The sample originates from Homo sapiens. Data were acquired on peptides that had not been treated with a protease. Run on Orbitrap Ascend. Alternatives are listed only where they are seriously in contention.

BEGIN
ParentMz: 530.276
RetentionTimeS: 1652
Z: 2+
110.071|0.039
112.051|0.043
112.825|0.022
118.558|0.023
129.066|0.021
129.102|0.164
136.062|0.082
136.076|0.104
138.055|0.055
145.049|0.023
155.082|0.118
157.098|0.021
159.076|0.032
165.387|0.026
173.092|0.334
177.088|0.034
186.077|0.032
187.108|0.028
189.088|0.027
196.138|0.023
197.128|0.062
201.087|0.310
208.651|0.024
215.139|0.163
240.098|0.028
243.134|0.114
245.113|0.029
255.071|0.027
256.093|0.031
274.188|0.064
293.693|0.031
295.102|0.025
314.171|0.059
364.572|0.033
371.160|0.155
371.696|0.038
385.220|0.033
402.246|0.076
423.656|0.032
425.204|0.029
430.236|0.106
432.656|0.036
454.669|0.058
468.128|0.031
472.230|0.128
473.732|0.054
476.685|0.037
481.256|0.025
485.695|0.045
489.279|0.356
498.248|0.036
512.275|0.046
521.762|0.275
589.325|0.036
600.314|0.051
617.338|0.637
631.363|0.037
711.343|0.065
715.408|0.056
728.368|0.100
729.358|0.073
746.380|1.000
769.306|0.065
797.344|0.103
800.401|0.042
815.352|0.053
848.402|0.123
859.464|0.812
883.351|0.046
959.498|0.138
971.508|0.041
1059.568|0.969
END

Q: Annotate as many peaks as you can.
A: y2 +RV 274.188, y3 +Q 402.246, y4 +S 489.279, y5 +Q 617.338, y6 +E 746.380, y7 +I 859.464, y7++ 430.236, b2 +AE 201.087, b3 +I 314.171, y3-NH3 385.220, y5-NH3 600.314, y6-H2O 728.368, y6-NH3 729.358, b4-H2O 425.204, a2 173.092, parent-NH3++ 521.762, internal-EI-CO 215.139, internal-EI 243.134

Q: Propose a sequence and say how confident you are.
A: {"AEIEQSQRV": "very high, 99%"}

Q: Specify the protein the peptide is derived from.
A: Ras-related protein Rab-28 (RAB28, P51157), residues 185 to 193.

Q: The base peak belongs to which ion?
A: Peak m/z 746.380 -> y6: the last 6 residues (EQSQRV), charge 1+.